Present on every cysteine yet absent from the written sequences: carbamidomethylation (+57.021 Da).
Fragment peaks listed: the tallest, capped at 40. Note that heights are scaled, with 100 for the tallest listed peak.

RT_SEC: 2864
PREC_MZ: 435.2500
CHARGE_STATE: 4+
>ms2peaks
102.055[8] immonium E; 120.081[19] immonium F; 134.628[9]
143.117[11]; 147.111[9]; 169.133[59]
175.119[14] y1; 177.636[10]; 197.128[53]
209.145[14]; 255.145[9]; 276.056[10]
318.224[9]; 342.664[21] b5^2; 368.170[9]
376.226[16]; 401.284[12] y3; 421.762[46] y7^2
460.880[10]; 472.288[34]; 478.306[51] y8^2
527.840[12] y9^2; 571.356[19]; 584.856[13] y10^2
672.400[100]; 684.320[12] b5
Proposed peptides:
  FRHENVIGIRDILR, probable, 90%
Modified residues: none
Chemical formula: C77H128N26O20
Theoretical neutral mass: 1736.9798 Da
Precursor mass error: -5.1 ppm
Backbone bonds with an ion: 6 of 13
Organism: Homo sapiens
Neutral mass: 1736.971 Da

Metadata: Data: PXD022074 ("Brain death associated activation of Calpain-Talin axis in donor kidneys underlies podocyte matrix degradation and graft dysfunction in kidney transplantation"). Species: Homo sapiens. Sample conditions: run type: fraction series; material: kidney cortex biopsy, pooled; fraction: gel slice 15. The peptides come from proteins digested with trypsin. MS used: Q Exactive HF.